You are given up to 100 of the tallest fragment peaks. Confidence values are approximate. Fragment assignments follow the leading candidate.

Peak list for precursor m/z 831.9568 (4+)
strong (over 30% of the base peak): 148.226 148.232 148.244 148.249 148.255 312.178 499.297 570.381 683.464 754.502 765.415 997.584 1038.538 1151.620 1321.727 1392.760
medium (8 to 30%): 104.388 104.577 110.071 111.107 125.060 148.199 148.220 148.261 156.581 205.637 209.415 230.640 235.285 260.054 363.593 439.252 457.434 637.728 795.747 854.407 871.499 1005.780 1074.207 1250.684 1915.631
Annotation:
ion	m/z
y2 +HR	312.178
y7	854.407
y9 +AI	1038.538
y10 +I	1151.620
y11 +V	1250.684
y12 +A	1321.727
y13 +A	1392.760
y14^2+ +H	765.415
b4	570.381
b5 +L	683.464
b6 +A	754.502
b8 +NE	997.584
imm. H	110.071
Candidate sequences:
#1 (tmt)-IGGILANELSVDEAALHAAVIAINEAIDHR [fairly confident, 90%]
Modified residues: a TMT 6/10/11-plex tag on the N-terminus; Molecular formula: C143[13C]4H243N40[15N]O46; Calculated mass: 3323.8040 Da; Intensity explained: 47%; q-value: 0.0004; Species: Felis catus; Order not shown by the fragments: I1-I4, N7-E8, L9-L16, A22-I23, N24-D28, H29-R30

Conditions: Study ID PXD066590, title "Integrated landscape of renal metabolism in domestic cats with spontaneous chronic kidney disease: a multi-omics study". Material from Felis catus was analysed. Sample conditions: material: kidney medulla. Proteins were proteolysed with trypsin. What were the spectra measured on? Orbitrap Fusion Lumos.